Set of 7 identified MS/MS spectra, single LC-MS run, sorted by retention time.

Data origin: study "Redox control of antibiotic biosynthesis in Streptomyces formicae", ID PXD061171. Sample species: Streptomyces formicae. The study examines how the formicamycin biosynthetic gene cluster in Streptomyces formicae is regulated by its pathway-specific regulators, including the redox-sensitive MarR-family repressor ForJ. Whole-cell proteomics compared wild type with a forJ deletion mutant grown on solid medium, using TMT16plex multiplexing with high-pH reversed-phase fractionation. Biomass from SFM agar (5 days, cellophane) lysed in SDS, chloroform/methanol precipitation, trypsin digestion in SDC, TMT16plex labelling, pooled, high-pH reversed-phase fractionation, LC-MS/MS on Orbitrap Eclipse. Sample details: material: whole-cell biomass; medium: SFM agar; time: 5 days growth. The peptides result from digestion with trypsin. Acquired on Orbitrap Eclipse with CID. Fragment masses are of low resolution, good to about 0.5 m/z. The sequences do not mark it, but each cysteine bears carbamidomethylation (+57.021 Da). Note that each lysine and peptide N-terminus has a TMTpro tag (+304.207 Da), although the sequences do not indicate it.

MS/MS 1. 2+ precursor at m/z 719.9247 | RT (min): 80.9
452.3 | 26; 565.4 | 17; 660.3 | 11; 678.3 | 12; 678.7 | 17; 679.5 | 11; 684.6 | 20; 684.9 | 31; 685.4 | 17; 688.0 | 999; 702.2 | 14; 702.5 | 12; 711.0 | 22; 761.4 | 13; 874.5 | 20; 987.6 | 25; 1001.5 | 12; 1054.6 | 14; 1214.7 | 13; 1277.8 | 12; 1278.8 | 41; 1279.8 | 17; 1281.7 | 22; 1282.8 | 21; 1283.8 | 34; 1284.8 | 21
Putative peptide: FLITGM(+15.99)APIR, 0.90
Marked peaks:
452.3 | 26 "b1"; 565.4 | 17 "b2"; 660.3 | 11 "unassigned"; 678.3 | 12 "unassigned"; 678.7 | 17 "unassigned"; 679.5 | 11 "unassigned"; 684.6 | 20 "unassigned"; 684.9 | 31 "unassigned"; 685.4 | 17 "unassigned"; 688.0 | 999 "unassigned"; 702.2 | 14 "unassigned"; 702.5 | 12 "unassigned"; 711.0 | 22 "p-H2O 2+"; 761.4 | 13 "unassigned"; 874.5 | 20 "unassigned"; 987.6 | 25 "y9"; 1001.5 | 12 "unassigned"; 1054.6 | 14 "b7"; 1214.7 | 13 "unassigned"; 1277.8 | 12 "unassigned"; 1278.8 | 41 "unassigned"; 1279.8 | 17 "unassigned"; 1281.7 | 22 "unassigned"; 1282.8 | 21 "unassigned"; 1283.8 | 34 "unassigned"; 1284.8 | 21 "unassigned"

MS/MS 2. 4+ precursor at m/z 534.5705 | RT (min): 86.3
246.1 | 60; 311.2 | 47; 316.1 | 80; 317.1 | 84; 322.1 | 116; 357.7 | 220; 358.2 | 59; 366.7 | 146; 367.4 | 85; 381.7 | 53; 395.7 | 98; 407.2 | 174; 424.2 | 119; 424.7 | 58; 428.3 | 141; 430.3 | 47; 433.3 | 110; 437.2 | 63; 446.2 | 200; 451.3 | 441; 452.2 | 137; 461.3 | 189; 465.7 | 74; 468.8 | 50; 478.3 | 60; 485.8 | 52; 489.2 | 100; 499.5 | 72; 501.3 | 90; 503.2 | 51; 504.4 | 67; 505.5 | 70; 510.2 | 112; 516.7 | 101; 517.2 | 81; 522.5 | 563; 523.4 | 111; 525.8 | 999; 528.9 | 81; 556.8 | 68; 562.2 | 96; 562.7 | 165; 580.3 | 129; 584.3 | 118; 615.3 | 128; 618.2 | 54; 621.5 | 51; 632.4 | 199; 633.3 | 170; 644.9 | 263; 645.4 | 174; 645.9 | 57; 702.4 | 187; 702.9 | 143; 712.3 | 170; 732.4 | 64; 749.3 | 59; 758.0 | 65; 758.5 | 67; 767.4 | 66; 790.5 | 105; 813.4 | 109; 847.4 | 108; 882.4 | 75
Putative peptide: GAVTVDPSVVGDLVAK, 0.99
Marked peaks:
246.1 | 60 "unassigned"; 311.2 | 47 "y3 2+"; 316.1 | 80 "unassigned"; 317.1 | 84 "unassigned"; 322.1 | 116 "unassigned"; 357.7 | 220 "unassigned"; 358.2 | 59 "unassigned"; 366.7 | 146 "unassigned"; 367.4 | 85 "unassigned"; 381.7 | 53 "unassigned"; 395.7 | 98 "unassigned"; 407.2 | 174 "unassigned"; 424.2 | 119 "unassigned"; 424.7 | 58 "unassigned"; 428.3 | 141 "unassigned"; 430.3 | 47 "unassigned"; 433.3 | 110 "b2"; 437.2 | 63 "unassigned"; 446.2 | 200 "unassigned"; 451.3 | 441 "y1"; 452.2 | 137 "y1 iso1"; 461.3 | 189 "unassigned"; 465.7 | 74 "unassigned"; 468.8 | 50 "unassigned"; 478.3 | 60 "unassigned"; 485.8 | 52 "unassigned"; 489.2 | 100 "unassigned"; 499.5 | 72 "unassigned"; 501.3 | 90 "unassigned"; 503.2 | 51 "unassigned"; 504.4 | 67 "unassigned"; 505.5 | 70 "unassigned"; 510.2 | 112 "unassigned"; 516.7 | 101 "unassigned"; 517.2 | 81 "unassigned"; 522.5 | 563 "y2"; 523.4 | 111 "y2 iso1"; 525.8 | 999 "unassigned"; 528.9 | 81 "unassigned"; 556.8 | 68 "unassigned"; 562.2 | 96 "unassigned"; 562.7 | 165 "unassigned"; 580.3 | 129 "unassigned"; 584.3 | 118 "unassigned"; 615.3 | 128 "b10 2+ or b4-H2O"; 618.2 | 54 "unassigned"; 621.5 | 51 "y3"; 632.4 | 199 "unassigned"; 633.3 | 170 "unassigned"; 644.9 | 263 "y10 2+"; 645.4 | 174 "unassigned"; 645.9 | 57 "unassigned"; 702.4 | 187 "y11 2+"; 702.9 | 143 "unassigned"; 712.3 | 170 "unassigned"; 732.4 | 64 "b5"; 749.3 | 59 "unassigned"; 758.0 | 65 "b13 2+"; 758.5 | 67 "unassigned"; 767.4 | 66 "unassigned"; 790.5 | 105 "unassigned"; 813.4 | 109 "unassigned"; 847.4 | 108 "b6"; 882.4 | 75 "unassigned"

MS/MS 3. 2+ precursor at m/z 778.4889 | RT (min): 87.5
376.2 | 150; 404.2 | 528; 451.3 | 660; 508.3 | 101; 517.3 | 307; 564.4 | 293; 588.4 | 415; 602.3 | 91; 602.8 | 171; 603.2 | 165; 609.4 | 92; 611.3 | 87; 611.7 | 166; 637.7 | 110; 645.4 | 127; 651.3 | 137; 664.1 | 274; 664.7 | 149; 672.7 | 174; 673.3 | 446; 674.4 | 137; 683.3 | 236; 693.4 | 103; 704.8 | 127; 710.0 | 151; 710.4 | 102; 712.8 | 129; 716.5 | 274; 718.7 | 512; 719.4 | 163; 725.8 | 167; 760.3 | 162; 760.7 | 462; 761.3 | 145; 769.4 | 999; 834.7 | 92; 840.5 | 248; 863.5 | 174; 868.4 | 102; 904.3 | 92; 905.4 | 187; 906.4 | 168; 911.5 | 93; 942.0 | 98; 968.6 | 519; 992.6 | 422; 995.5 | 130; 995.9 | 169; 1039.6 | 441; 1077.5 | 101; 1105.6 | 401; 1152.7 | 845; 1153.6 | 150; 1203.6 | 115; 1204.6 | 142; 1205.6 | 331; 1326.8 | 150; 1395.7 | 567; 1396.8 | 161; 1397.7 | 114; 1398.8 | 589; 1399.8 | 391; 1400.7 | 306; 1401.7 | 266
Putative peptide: VLAGAFEIK, 0.99
Marked peaks:
376.2 | 150 "a1"; 404.2 | 528 "b1"; 451.3 | 660 "y1"; 508.3 | 101 "unassigned"; 517.3 | 307 "b2"; 564.4 | 293 "y2"; 588.4 | 415 "b3"; 602.3 | 91 "unassigned"; 602.8 | 171 "unassigned"; 603.2 | 165 "unassigned"; 609.4 | 92 "unassigned"; 611.3 | 87 "unassigned"; 611.7 | 166 "unassigned"; 637.7 | 110 "unassigned"; 645.4 | 127 "b4"; 651.3 | 137 "unassigned"; 664.1 | 274 "unassigned"; 664.7 | 149 "unassigned"; 672.7 | 174 "unassigned"; 673.3 | 446 "unassigned"; 674.4 | 137 "unassigned"; 683.3 | 236 "unassigned"; 693.4 | 103 "y3"; 704.8 | 127 "unassigned"; 710.0 | 151 "unassigned"; 710.4 | 102 "unassigned"; 712.8 | 129 "unassigned"; 716.5 | 274 "b5"; 718.7 | 512 "unassigned"; 719.4 | 163 "unassigned"; 725.8 | 167 "unassigned"; 760.3 | 162 "unassigned"; 760.7 | 462 "unassigned"; 761.3 | 145 "unassigned"; 769.4 | 999 "p-H2O 2+"; 834.7 | 92 "unassigned"; 840.5 | 248 "y4"; 863.5 | 174 "b6"; 868.4 | 102 "unassigned"; 904.3 | 92 "unassigned"; 905.4 | 187 "unassigned"; 906.4 | 168 "unassigned"; 911.5 | 93 "y5"; 942.0 | 98 "unassigned"; 968.6 | 519 "y6"; 992.6 | 422 "b7"; 995.5 | 130 "unassigned"; 995.9 | 169 "unassigned"; 1039.6 | 441 "y7"; 1077.5 | 101 "unassigned"; 1105.6 | 401 "b8"; 1152.7 | 845 "y8"; 1153.6 | 150 "y8 iso1"; 1203.6 | 115 "unassigned"; 1204.6 | 142 "unassigned"; 1205.6 | 331 "unassigned"; 1326.8 | 150 "unassigned"; 1395.7 | 567 "unassigned"; 1396.8 | 161 "unassigned"; 1397.7 | 114 "unassigned"; 1398.8 | 589 "unassigned"; 1399.8 | 391 "unassigned"; 1400.7 | 306 "unassigned"; 1401.7 | 266 "unassigned"

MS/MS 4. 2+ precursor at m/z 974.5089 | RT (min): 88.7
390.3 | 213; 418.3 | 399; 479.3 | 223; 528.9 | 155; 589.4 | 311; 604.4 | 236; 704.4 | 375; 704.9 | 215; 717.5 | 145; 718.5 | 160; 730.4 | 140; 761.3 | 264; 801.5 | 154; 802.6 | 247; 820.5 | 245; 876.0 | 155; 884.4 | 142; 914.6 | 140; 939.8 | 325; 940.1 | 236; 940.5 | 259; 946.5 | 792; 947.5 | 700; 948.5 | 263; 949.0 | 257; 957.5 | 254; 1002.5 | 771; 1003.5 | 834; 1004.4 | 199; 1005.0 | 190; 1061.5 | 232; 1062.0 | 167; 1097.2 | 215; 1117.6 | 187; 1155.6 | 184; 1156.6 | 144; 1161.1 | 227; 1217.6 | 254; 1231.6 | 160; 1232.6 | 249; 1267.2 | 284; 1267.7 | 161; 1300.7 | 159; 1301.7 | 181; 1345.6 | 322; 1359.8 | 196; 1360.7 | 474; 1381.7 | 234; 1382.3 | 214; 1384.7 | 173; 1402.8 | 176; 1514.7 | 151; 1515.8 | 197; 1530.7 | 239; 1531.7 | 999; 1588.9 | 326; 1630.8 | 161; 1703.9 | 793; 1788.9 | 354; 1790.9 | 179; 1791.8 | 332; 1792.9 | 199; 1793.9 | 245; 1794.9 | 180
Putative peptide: IWLNDGLQDIDDAR, 0.99
Marked peaks:
390.3 | 213 "a1"; 418.3 | 399 "b1"; 479.3 | 223 "unassigned"; 528.9 | 155 "unassigned"; 589.4 | 311 "y5"; 604.4 | 236 "b2"; 704.4 | 375 "y6"; 704.9 | 215 "unassigned"; 717.5 | 145 "b3"; 718.5 | 160 "unassigned"; 730.4 | 140 "unassigned"; 761.3 | 264 "unassigned"; 801.5 | 154 "unassigned"; 802.6 | 247 "unassigned"; 820.5 | 245 "unassigned"; 876.0 | 155 "unassigned"; 884.4 | 142 "unassigned"; 914.6 | 140 "unassigned"; 939.8 | 325 "unassigned"; 940.1 | 236 "unassigned"; 940.5 | 259 "unassigned"; 946.5 | 792 "b5"; 947.5 | 700 "unassigned"; 948.5 | 263 "unassigned"; 949.0 | 257 "unassigned"; 957.5 | 254 "unassigned"; 1002.5 | 771 "y9"; 1003.5 | 834 "b6"; 1004.4 | 199 "b6 iso1"; 1005.0 | 190 "unassigned"; 1061.5 | 232 "unassigned"; 1062.0 | 167 "unassigned"; 1097.2 | 215 "unassigned"; 1117.6 | 187 "y10"; 1155.6 | 184 "unassigned"; 1156.6 | 144 "unassigned"; 1161.1 | 227 "unassigned"; 1217.6 | 254 "unassigned"; 1231.6 | 160 "y11"; 1232.6 | 249 "unassigned"; 1267.2 | 284 "unassigned"; 1267.7 | 161 "unassigned"; 1300.7 | 159 "unassigned"; 1301.7 | 181 "unassigned"; 1345.6 | 322 "unassigned"; 1359.8 | 196 "b9"; 1360.7 | 474 "unassigned"; 1381.7 | 234 "unassigned"; 1382.3 | 214 "unassigned"; 1384.7 | 173 "unassigned"; 1402.8 | 176 "unassigned"; 1514.7 | 151 "unassigned"; 1515.8 | 197 "unassigned"; 1530.7 | 239 "y13"; 1531.7 | 999 "unassigned"; 1588.9 | 326 "unassigned"; 1630.8 | 161 "unassigned"; 1703.9 | 793 "unassigned"; 1788.9 | 354 "unassigned"; 1790.9 | 179 "unassigned"; 1791.8 | 332 "unassigned"; 1792.9 | 199 "unassigned"; 1793.9 | 245 "unassigned"; 1794.9 | 180 "unassigned"

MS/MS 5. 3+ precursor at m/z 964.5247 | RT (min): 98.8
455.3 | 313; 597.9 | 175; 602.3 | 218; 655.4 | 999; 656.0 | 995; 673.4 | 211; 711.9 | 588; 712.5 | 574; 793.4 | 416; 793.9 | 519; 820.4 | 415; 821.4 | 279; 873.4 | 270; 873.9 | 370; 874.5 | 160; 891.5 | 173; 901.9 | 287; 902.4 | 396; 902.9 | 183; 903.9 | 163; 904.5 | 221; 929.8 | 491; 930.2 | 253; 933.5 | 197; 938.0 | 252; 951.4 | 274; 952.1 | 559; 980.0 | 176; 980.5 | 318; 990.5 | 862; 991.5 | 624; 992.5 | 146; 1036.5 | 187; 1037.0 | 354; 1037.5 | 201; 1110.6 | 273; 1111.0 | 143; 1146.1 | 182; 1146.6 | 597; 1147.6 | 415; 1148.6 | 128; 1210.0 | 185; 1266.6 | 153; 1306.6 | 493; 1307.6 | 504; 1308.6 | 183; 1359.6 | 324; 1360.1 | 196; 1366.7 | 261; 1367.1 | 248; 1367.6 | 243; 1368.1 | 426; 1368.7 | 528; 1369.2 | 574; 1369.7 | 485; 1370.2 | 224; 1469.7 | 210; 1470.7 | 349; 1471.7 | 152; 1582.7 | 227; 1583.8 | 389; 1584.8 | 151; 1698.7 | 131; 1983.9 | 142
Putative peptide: KGDTALDLYCGVGLFAGALADR, 0.99
Marked peaks:
455.3 | 313 "b3 2+"; 597.9 | 175 "b6 2+"; 602.3 | 218 "y6"; 655.4 | 999 "b7 2+ or y7-H2O"; 656.0 | 995 "unassigned"; 673.4 | 211 "y7"; 711.9 | 588 "b8 2+"; 712.5 | 574 "unassigned"; 793.4 | 416 "unassigned"; 793.9 | 519 "b9 2+"; 820.4 | 415 "y8"; 821.4 | 279 "y8 iso1"; 873.4 | 270 "unassigned"; 873.9 | 370 "b10 2+"; 874.5 | 160 "unassigned"; 891.5 | 173 "b3-H2O"; 901.9 | 287 "unassigned"; 902.4 | 396 "b11 2+"; 902.9 | 183 "unassigned"; 903.9 | 163 "unassigned"; 904.5 | 221 "unassigned"; 929.8 | 491 "unassigned"; 930.2 | 253 "unassigned"; 933.5 | 197 "y9"; 938.0 | 252 "unassigned"; 951.4 | 274 "b12 2+"; 952.1 | 559 "unassigned"; 980.0 | 176 "unassigned"; 980.5 | 318 "b13 2+"; 990.5 | 862 "y10"; 991.5 | 624 "y10 iso1"; 992.5 | 146 "unassigned"; 1036.5 | 187 "unassigned"; 1037.0 | 354 "b14 2+"; 1037.5 | 201 "unassigned"; 1110.6 | 273 "b15 2+"; 1111.0 | 143 "unassigned"; 1146.1 | 182 "b16 2+"; 1146.6 | 597 "y12"; 1147.6 | 415 "y12 iso1"; 1148.6 | 128 "unassigned"; 1210.0 | 185 "b18 2+"; 1266.6 | 153 "b19 2+"; 1306.6 | 493 "y13"; 1307.6 | 504 "y13 iso1"; 1308.6 | 183 "unassigned"; 1359.6 | 324 "b21 2+"; 1360.1 | 196 "unassigned"; 1366.7 | 261 "unassigned"; 1367.1 | 248 "unassigned"; 1367.6 | 243 "unassigned"; 1368.1 | 426 "unassigned"; 1368.7 | 528 "unassigned"; 1369.2 | 574 "unassigned"; 1369.7 | 485 "unassigned"; 1370.2 | 224 "unassigned"; 1469.7 | 210 "y14"; 1470.7 | 349 "unassigned"; 1471.7 | 152 "unassigned"; 1582.7 | 227 "y15"; 1583.8 | 389 "unassigned"; 1584.8 | 151 "unassigned"; 1698.7 | 131 "unassigned"; 1983.9 | 142 "unassigned"

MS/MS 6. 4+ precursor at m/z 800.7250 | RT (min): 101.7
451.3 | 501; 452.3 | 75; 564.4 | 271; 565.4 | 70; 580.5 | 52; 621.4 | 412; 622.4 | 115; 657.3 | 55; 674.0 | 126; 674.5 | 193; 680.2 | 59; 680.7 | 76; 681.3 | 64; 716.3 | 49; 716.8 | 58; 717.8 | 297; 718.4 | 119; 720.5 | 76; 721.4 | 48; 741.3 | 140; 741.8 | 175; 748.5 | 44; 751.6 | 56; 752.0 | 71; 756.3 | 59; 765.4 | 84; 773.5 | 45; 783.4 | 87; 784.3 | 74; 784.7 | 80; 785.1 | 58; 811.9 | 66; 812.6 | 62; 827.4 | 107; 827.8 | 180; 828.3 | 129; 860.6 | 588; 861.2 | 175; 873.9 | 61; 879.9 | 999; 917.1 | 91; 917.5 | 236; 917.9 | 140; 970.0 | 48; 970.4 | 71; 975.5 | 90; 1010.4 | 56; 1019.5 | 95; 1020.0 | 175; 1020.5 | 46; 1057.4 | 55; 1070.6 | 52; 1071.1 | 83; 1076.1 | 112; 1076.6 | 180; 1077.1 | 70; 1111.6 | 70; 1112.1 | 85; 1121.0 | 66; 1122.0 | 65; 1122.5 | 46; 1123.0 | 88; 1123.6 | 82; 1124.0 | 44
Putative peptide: KAMLGDIATLTGGTVIAEEVGLK, 0.90
Marked peaks:
451.3 | 501 "y1"; 452.3 | 75 "y1 iso1"; 564.4 | 271 "y2"; 565.4 | 70 "y2 iso1"; 580.5 | 52 "unassigned"; 621.4 | 412 "y3"; 622.4 | 115 "y3 iso1"; 657.3 | 55 "unassigned"; 674.0 | 126 "unassigned"; 674.5 | 193 "unassigned"; 680.2 | 59 "unassigned"; 680.7 | 76 "unassigned"; 681.3 | 64 "unassigned"; 716.3 | 49 "unassigned"; 716.8 | 58 "unassigned"; 717.8 | 297 "unassigned"; 718.4 | 119 "unassigned"; 720.5 | 76 "y4"; 721.4 | 48 "unassigned"; 741.3 | 140 "unassigned"; 741.8 | 175 "unassigned"; 748.5 | 44 "unassigned"; 751.6 | 56 "unassigned"; 752.0 | 71 "unassigned"; 756.3 | 59 "unassigned"; 765.4 | 84 "unassigned"; 773.5 | 45 "unassigned"; 783.4 | 87 "unassigned"; 784.3 | 74 "unassigned"; 784.7 | 80 "unassigned"; 785.1 | 58 "unassigned"; 811.9 | 66 "unassigned"; 812.6 | 62 "unassigned"; 827.4 | 107 "unassigned"; 827.8 | 180 "unassigned"; 828.3 | 129 "unassigned"; 860.6 | 588 "unassigned"; 861.2 | 175 "unassigned"; 873.9 | 61 "unassigned"; 879.9 | 999 "unassigned"; 917.1 | 91 "unassigned"; 917.5 | 236 "unassigned"; 917.9 | 140 "unassigned"; 970.0 | 48 "unassigned"; 970.4 | 71 "unassigned"; 975.5 | 90 "unassigned"; 1010.4 | 56 "unassigned"; 1019.5 | 95 "unassigned"; 1020.0 | 175 "b15 2+"; 1020.5 | 46 "unassigned"; 1057.4 | 55 "unassigned"; 1070.6 | 52 "unassigned"; 1071.1 | 83 "unassigned"; 1076.1 | 112 "unassigned"; 1076.6 | 180 "b16 2+"; 1077.1 | 70 "unassigned"; 1111.6 | 70 "unassigned"; 1112.1 | 85 "b17 2+"; 1121.0 | 66 "unassigned"; 1122.0 | 65 "unassigned"; 1122.5 | 46 "unassigned"; 1123.0 | 88 "unassigned"; 1123.6 | 82 "unassigned"; 1124.0 | 44 "unassigned"

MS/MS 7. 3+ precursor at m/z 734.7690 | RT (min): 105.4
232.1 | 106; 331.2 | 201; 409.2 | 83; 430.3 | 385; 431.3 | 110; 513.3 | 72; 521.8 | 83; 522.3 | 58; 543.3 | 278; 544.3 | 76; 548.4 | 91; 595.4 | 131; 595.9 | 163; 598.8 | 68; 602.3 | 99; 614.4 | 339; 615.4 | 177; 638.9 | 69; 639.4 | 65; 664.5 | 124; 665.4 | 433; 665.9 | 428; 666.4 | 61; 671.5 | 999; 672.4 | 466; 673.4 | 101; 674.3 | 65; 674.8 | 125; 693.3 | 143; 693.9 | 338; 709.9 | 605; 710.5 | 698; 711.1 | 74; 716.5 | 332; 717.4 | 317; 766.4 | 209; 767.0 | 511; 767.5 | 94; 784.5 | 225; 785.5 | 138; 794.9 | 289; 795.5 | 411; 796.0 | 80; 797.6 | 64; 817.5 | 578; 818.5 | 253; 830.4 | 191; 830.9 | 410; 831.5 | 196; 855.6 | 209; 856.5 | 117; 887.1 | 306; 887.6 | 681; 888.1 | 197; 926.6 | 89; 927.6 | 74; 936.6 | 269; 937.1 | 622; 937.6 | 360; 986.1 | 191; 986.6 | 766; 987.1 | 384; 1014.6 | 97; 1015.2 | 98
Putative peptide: AGLAVTPGAFSAALGAIVVGR, 0.99
Marked peaks:
232.1 | 106 "y2"; 331.2 | 201 "y3"; 409.2 | 83 "unassigned"; 430.3 | 385 "y4"; 431.3 | 110 "y4 iso1"; 513.3 | 72 "unassigned"; 521.8 | 83 "unassigned"; 522.3 | 58 "unassigned"; 543.3 | 278 "y5"; 544.3 | 76 "y5 iso1"; 548.4 | 91 "unassigned"; 595.4 | 131 "b10 2+"; 595.9 | 163 "unassigned"; 598.8 | 68 "unassigned"; 602.3 | 99 "unassigned"; 614.4 | 339 "y6"; 615.4 | 177 "y6 iso1"; 638.9 | 69 "b11 2+"; 639.4 | 65 "unassigned"; 664.5 | 124 "unassigned"; 665.4 | 433 "b12-H2O 2+"; 665.9 | 428 "unassigned"; 666.4 | 61 "unassigned"; 671.5 | 999 "y7"; 672.4 | 466 "y7 iso1"; 673.4 | 101 "unassigned"; 674.3 | 65 "unassigned"; 674.8 | 125 "unassigned"; 693.3 | 143 "unassigned"; 693.9 | 338 "y15 2+"; 709.9 | 605 "b13 2+"; 710.5 | 698 "unassigned"; 711.1 | 74 "unassigned"; 716.5 | 332 "b5"; 717.4 | 317 "unassigned"; 766.4 | 209 "b14 2+ or y8-H2O"; 767.0 | 511 "unassigned"; 767.5 | 94 "unassigned"; 784.5 | 225 "y8"; 785.5 | 138 "y8 iso1"; 794.9 | 289 "b15 2+"; 795.5 | 411 "unassigned"; 796.0 | 80 "unassigned"; 797.6 | 64 "unassigned"; 817.5 | 578 "b6"; 818.5 | 253 "b6 iso1"; 830.4 | 191 "unassigned"; 830.9 | 410 "b16 2+"; 831.5 | 196 "unassigned"; 855.6 | 209 "y9"; 856.5 | 117 "y9 iso1"; 887.1 | 306 "b17 2+"; 887.6 | 681 "unassigned"; 888.1 | 197 "unassigned"; 926.6 | 89 "y10"; 927.6 | 74 "unassigned"; 936.6 | 269 "b18 2+"; 937.1 | 622 "unassigned"; 937.6 | 360 "unassigned"; 986.1 | 191 "b19 2+"; 986.6 | 766 "unassigned"; 987.1 | 384 "unassigned"; 1014.6 | 97 "b20 2+ or a9"; 1015.2 | 98 "unassigned"